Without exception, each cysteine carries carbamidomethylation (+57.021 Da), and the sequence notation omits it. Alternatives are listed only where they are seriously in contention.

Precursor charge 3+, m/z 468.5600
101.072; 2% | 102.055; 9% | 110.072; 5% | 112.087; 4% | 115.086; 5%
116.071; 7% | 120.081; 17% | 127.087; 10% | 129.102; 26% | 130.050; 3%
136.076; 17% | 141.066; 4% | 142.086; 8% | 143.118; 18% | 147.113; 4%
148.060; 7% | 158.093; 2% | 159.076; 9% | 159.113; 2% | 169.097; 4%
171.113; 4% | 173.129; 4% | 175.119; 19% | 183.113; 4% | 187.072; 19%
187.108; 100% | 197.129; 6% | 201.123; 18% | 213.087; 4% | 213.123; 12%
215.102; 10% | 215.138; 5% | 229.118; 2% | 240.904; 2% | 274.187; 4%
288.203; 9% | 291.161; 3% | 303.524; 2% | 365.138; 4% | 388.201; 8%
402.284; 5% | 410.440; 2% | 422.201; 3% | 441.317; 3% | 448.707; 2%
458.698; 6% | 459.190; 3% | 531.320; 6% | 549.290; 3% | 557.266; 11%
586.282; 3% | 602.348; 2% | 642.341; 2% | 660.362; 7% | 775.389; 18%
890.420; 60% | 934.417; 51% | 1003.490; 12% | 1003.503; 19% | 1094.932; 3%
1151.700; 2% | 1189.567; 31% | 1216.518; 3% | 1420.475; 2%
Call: DVGEIDDEEKVR, confident
Calculated mass: 1402.6576 Da | Neutral mass: 1402.658 Da | Specificity: one end was not made by the enzyme | Residues the ladder does not order: D1-V2, G3-E4
Ion assignments:
102.055	E immonium
112.087	R-NH3 immonium
158.093	y1-NH3+
159.076	internal-GE-CO
175.119	y1+
187.072	internal-GE
187.108	a2+
201.123	internal-ID-CO
215.102	b2+
229.118	internal-ID
274.187	y2+
388.201	y6++
402.284	y3+
531.320	y4+
586.282	y10-H2O++
660.362	y5+
775.389	y6+
890.420	y7+
1003.503	y8+
1189.567	y10+

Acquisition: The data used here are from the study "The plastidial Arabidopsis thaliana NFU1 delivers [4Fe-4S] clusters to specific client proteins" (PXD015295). The sample analysed here came from Arabidopsis thaliana. Recorded for this sample: material: seedlings; time: 14 days; extract: anti-GFP co-immunoprecipitate. Peptides were produced with trypsin as the protease. What were the spectra measured on? Q Exactive. Charge deconvolution was applied to those fragments whose charge was readable.